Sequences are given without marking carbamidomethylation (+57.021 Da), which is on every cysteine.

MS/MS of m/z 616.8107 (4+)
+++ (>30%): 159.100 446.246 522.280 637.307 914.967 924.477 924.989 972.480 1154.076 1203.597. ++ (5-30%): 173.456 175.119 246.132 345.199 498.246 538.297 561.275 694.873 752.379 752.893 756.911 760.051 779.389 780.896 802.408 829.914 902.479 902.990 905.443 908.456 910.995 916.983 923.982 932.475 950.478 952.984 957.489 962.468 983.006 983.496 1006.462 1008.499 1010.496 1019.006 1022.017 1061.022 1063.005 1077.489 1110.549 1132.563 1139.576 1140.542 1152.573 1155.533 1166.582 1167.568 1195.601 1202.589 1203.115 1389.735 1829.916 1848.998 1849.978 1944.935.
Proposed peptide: GNRTDGSISGDRQPVTVADYISR (confidence 99%)
Theoretical neutral mass: 2463.2102 Da | Error: +1.4 ppm | Intensity explained: 56% | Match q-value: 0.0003 | From protein: RNA-binding protein FXR2 (Fxr2, Q9WVR4) | Organism: Mus musculus | Precursor neutral mass: 2463.214 Da | Residues the ladder does not order: G1-R3, S7-S9, R12-V15, V17-A18, Y20-I21
Annotated peaks:
  159.100 z1
  175.119 y1
  246.132 z2
  345.199 c3
  446.246 c4
  522.280 z4
  538.297 y4
  561.275 c5
  637.307 z5
  694.873 z12++
  779.389 c15++
  780.896 z14++
  829.914 c16++
  905.443 c9
  908.456 z8
  914.967 c18++
  924.477 z17++
  952.984 z18++
  962.468 c10
  972.480 c19++
  1010.496 z19++
  1061.022 z20++
  1077.489 c11
  1110.549 c21++
  1154.076 c22++

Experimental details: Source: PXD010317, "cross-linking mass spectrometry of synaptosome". Derived from Mus musculus. Experimental condition: run type: fraction series; strain: C57BL/6; material: hippocampus; extract: synaptosome fraction; treatment: DSSO cross-linking; fraction: SCX fraction 17. Cleavage enzyme: trypsin. Mass spectrometer: LTQ Orbitrap Elite. Fragmentation method: ETD.